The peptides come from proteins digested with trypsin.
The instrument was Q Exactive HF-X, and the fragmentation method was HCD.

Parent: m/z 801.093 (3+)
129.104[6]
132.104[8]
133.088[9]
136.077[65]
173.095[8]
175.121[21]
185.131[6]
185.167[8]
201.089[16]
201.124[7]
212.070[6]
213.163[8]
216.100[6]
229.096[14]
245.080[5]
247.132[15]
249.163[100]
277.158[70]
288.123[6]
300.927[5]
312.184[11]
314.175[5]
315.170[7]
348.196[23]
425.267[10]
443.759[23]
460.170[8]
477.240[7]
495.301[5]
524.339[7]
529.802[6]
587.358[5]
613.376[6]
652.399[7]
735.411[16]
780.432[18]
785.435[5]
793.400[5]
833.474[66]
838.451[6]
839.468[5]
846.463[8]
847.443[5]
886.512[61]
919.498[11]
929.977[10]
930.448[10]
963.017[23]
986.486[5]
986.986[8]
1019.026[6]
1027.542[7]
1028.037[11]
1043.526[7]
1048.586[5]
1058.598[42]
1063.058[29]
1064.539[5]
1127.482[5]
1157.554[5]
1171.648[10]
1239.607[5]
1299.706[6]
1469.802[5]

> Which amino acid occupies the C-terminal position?
R = arginine.

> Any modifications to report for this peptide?
Negative.

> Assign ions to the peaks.
136.077 imm Y; 173.095 internal-AE-CO; 175.121 y1; 185.131 internal-LA; 185.167 internal-VI-CO; 201.089 internal-AE; 213.163 internal-VI; 249.163 a2; 277.158 b2; 288.123 internal-AES; 312.184 y2; 314.175 internal-LAE; 348.196 b3; 425.267 y3; 443.759 y7++; 477.240 b4; 495.301 internal-PVGLQ; 524.339 y4; 652.399 y5; 735.411 y13++; 833.474 y15++; 886.512 y7; 919.498 y17++; 963.017 y18++; 1019.026 y19-NH3++; 1027.542 y19++; 1028.037 y19++ 13C; 1063.058 y20++; 1171.648 y10; 1299.706 y11

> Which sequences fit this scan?
YLAESGDPVGLQIGDPHQVIHR [high, 99%]

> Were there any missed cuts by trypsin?
No, none.

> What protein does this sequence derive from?
GTP cyclohydrolase 1 type 2 homolog (KII88_06235, A0AB35G0B5, Leuconostoc gelidum), residues 18 to 39.

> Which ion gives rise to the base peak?
The identity of the m/z 249.163 peak is a2: the first 2 residues (YL), charge 1+, minus CO.

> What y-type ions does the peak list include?
y1, y2, y3, y4, y5, y7, y10, y11, y13, y15, y17, y18, y19 and y20.